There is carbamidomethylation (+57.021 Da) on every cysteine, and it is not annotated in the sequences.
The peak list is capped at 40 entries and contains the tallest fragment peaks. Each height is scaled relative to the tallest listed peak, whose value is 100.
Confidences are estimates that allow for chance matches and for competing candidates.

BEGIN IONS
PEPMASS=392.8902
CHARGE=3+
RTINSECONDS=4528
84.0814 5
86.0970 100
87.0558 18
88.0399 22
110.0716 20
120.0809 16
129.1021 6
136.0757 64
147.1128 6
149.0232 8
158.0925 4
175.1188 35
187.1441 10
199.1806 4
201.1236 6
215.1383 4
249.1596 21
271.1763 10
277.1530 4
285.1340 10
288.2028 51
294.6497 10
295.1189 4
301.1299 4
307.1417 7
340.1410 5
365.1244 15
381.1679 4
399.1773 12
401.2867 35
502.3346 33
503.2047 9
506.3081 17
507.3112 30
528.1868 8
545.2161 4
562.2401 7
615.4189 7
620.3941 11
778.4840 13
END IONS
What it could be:
#1 NFHYITILR, 99%
Precursor mass error: +3.1 ppm | Bonds covered: 6 of 8 | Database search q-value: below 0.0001 | Protein match: Heparan-sulfate 6-O-sulfotransferase 2 (HS6ST2, Q96MM7) | Residues: 317-325 | Observed mass: 1175.649 Da
Peaks accounted for:
86.0970 → immonium L/I
87.0558 → a1+
110.0716 → immonium H
120.0809 → immonium F
136.0757 → immonium Y
158.0925 → y1-NH3+
175.1188 → y1+
187.1441 → int IT-CO
215.1383 → int IT
249.1596 → int YI-CO
271.1763 → y2-NH3+
277.1530 → int YI
285.1340 → int FH
288.2028 → y2+
301.1299 → int HY
381.1679 → b3-H2O+
399.1773 → b3+
401.2867 → y3+
502.3346 → y4+
545.2161 → b4-NH3+
562.2401 → b4+
615.4189 → y5+
778.4840 → y6+

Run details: The sample is from Homo sapiens. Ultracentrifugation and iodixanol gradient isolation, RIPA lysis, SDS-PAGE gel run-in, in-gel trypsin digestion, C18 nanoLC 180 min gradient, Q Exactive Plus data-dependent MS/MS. Peptides were produced with trypsin as the protease. The measurements used Q Exactive Plus as the mass spectrometer and HCD for fragmentation.